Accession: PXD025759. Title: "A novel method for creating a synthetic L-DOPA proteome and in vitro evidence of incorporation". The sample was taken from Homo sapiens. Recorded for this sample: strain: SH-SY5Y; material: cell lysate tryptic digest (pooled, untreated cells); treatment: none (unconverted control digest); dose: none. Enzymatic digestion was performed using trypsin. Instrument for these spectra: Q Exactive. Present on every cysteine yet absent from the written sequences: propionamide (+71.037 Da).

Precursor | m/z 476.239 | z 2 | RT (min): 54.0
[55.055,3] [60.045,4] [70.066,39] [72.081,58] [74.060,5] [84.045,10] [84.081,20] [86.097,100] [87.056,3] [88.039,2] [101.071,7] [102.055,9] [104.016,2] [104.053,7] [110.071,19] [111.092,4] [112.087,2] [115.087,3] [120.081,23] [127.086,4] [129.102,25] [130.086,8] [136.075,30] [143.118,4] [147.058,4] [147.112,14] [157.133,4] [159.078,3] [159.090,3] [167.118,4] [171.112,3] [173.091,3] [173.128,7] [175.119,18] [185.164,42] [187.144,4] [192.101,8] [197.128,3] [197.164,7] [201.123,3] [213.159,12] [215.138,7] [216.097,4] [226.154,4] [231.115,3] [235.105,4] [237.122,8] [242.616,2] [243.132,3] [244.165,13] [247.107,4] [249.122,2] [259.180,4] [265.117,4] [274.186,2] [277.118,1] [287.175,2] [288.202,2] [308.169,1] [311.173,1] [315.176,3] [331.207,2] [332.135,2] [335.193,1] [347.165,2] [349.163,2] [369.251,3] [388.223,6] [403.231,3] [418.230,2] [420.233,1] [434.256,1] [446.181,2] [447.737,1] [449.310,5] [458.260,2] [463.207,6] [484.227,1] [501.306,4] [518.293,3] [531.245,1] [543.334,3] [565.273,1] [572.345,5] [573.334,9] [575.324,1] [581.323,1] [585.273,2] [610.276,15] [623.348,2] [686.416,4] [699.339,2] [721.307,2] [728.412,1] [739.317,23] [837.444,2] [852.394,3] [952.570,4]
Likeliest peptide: VLEFNCR
Confidence: near certain, 99%
Calculated mass: 950.4644 Da
Explained intensity: 47%
Cleavages seen: 6 of 6
Ion assignments:
72.081	V immonium
84.045	E-18 immonium
86.097	L/I immonium
87.056	N immonium
102.055	E immonium
112.087	R-17 immonium
120.081	F immonium
175.119	y1
185.164	a2
213.159	b2
215.138	int. LE-28
243.132	int. LE
249.122	int. EF-28
277.118	int. EF
332.135	y2-17
349.163	y2
446.181	y3-17
463.207	y3
610.276	y4
721.307	y5-18
739.317	y5
852.394	y6